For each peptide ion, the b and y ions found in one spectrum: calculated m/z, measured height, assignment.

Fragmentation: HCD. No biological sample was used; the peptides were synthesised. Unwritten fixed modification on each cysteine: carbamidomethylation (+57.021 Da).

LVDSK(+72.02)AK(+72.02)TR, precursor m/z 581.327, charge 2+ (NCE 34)
{949.495, 999} = y7|{834.468, 332} = y6|{547.320, 319} = y4|{213.160, 159} = b2|{175.119, 139} = y1
{747.436, 118} = y5|{476.283, 113} = y3|{1048.563, 99} = y8|{276.167, 63} = y2|{328.187, 53} = b3
{686.372, 40} = b6|{374.222, 35} = y5^2

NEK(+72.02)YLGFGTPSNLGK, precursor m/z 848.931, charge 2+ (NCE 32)
{444.209, 999} = b3|{977.505, 640} = y10|{615.346, 591} = y6|{1253.652, 328} = y12|{1090.589, 287} = y11
{204.134, 266} = y2|{147.113, 264} = y1|{431.261, 214} = y4|{607.272, 208} = b4|{773.415, 182} = y8
{244.093, 180} = b2|{920.484, 148} = y9|{716.394, 109} = y7|{317.218, 65} = y3|{1453.769, 59} = y13
{518.293, 46} = y5|{791.909, 39} = y14^2|{924.446, 37} = b7|{633.804, 16} = b11^2|{1550.749, 11} = b14
{981.468, 11} = b8|{1266.600, 7} = b11

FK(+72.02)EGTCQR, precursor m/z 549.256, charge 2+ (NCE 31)
{348.192, 999} = b2|{477.234, 221} = b3|{303.178, 160} = y2|{621.277, 158} = y5|{175.119, 150} = y1
{950.436, 10} = y7

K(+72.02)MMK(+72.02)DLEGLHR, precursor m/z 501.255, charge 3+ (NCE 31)
{482.283, 999} = y4|{611.326, 708} = y5|{175.119, 636} = y1|{778.347, 516} = b5|{463.204, 267} = b3
{312.178, 259} = y2|{839.437, 195} = y7|{585.800, 158} = y9^2|{724.410, 150} = y6|{389.677, 141} = b5^2
{425.262, 120} = y3|{663.320, 92} = b4|{520.280, 82} = y8^2|{651.321, 71} = y10^2|{213.135, 59} = y3^2
{156.593, 57} = y2^2|{1039.553, 56} = y8|{306.167, 55} = y5^2|{241.645, 53} = y4^2|{664.323, 40} = b10^2
{362.709, 23} = y6^2|{891.431, 13} = b6|{1020.474, 11} = b7|{1077.495, 9} = b8

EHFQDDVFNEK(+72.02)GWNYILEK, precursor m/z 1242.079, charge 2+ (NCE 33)
{267.109, 999} = b2|{414.177, 617} = b3|{389.239, 473} = y3|{1022.531, 356} = y8|{871.358, 321} = b7
{772.290, 242} = b6|{779.430, 221} = y6|{147.113, 216} = y1|{276.155, 208} = y2|{502.324, 208} = y4
{665.387, 185} = y5|{1612.801, 158} = y12|{1018.427, 149} = b8|{1461.628, 143} = b11|{1261.512, 140} = b10
{1222.647, 135} = y9|{1465.732, 134} = y11|{542.236, 131} = b4|{657.263, 112} = b5|{1132.469, 96} = b9
{1518.650, 90} = b12|{1351.689, 85} = y10|{991.421, 66} = b15^2|{965.509, 53} = y7|{1704.729, 50} = b13
{1711.869, 43} = y13

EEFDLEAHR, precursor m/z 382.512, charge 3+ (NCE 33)
{512.258, 999} = y4|{175.119, 965} = y1|{383.215, 957} = y3|{740.369, 376} = y6|{625.342, 376} = y5
{312.178, 247} = y2|{313.174, 152} = y5^2|{192.111, 94} = y3^2|{370.688, 72} = y6^2|{156.593, 51} = y2^2
{259.092, 41} = b2

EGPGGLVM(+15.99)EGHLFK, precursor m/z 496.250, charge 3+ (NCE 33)
{877.424, 999} = y7|{730.388, 795} = y6|{294.181, 687} = y2|{147.113, 535} = y1|{601.346, 507} = y5
{488.750, 491} = y8^2|{976.492, 330} = y8|{439.215, 304} = y7^2|{602.313, 292} = y11^2|{407.265, 273} = y3
{573.802, 180} = y10^2|{544.324, 155} = y4|{187.071, 125} = b2|{545.292, 112} = y9^2|{301.176, 111} = y5^2
{650.840, 102} = y12^2|{272.666, 44} = y4^2|{1203.619, 37} = y11|{511.251, 35} = b6|{679.350, 30} = y13^2
{284.124, 29} = b3|{1146.598, 24} = y10|{365.698, 23} = y6^2

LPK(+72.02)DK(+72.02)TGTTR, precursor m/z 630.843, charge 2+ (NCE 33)
{574.301, 999} = y9^2|{850.427, 286} = y7|{1050.543, 246} = y8|{735.400, 100} = y6|{175.119, 80} = y1
{411.260, 69} = b3|{535.283, 69} = y5|{1147.595, 65} = y9|{525.775, 55} = y8^2|{434.236, 39} = y4
{211.144, 32} = b2|{526.287, 31} = b4|{726.403, 13} = b5|{377.214, 11} = y3

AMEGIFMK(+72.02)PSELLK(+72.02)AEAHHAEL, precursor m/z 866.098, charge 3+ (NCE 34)
{1616.828, 999} = y14|{877.416, 430} = y8|{203.085, 405} = b2|{808.918, 367} = y14^2|{908.976, 363} = y15^2
{1077.532, 324} = y9|{1190.616, 232} = y10|{677.337, 216} = y6|{469.241, 208} = y4|{606.299, 200} = y5
{1303.700, 192} = y11|{389.149, 132} = b4|{806.379, 96} = y7

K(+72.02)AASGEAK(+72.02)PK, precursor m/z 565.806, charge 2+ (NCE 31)
{147.113, 999} = y1|{244.166, 936} = y2|{859.452, 644} = y8|{343.198, 479} = b3|{272.160, 461} = b2
{244.129, 417} = b5^2|{701.383, 219} = y6|{788.415, 171} = y7|{616.294, 157} = b6|{515.319, 135} = y4
{430.230, 101} = b4|{444.282, 93} = y3|{644.361, 78} = y5|{930.489, 70} = y9|{687.331, 55} = b7
{984.500, 39} = b9|{887.447, 11} = b8

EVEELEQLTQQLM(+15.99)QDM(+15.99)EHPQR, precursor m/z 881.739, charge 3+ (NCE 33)
{400.230, 999} = y3|{1143.528, 759} = y18^2|{175.119, 738} = y1|{229.118, 409} = b2|{537.289, 188} = y4
{813.367, 180} = y6|{358.161, 162} = b3|{1056.453, 152} = y8|{893.914, 149} = y14^2|{487.203, 120} = b4
{1022.465, 119} = y16^2|{837.372, 116} = y13^2

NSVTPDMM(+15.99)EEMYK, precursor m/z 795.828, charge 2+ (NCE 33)
{1189.457, 999} = y9|{301.151, 904} = b3|{202.082, 788} = b2|{595.232, 466} = y9^2|{1290.505, 401} = y10
{402.198, 343} = b4|{977.378, 196} = y7|{1092.405, 177} = y8|{570.259, 176} = y4|{310.176, 167} = y2
{147.113, 131} = y1|{441.217, 122} = y3|{846.337, 117} = y6|{645.756, 109} = y10^2|{699.302, 106} = y5
{1389.573, 55} = y11

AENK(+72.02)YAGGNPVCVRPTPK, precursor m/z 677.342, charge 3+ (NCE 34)
{147.113, 999} = y1|{244.166, 825} = y2|{515.246, 737} = b4|{201.087, 561} = b2|{598.367, 368} = y5
{1281.673, 310} = y12|{697.436, 309} = y6|{641.340, 272} = y12^2|{315.130, 194} = b3

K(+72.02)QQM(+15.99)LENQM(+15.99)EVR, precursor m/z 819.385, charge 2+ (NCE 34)
{329.182, 999} = b2|{175.119, 589} = y1|{921.409, 519} = y7|{792.367, 513} = y6|{1034.494, 504} = y8
{457.241, 425} = b3|{678.324, 387} = y5|{1309.588, 335} = y10|{274.187, 248} = y2|{550.265, 237} = y4
{403.230, 228} = y3|{604.276, 141} = b4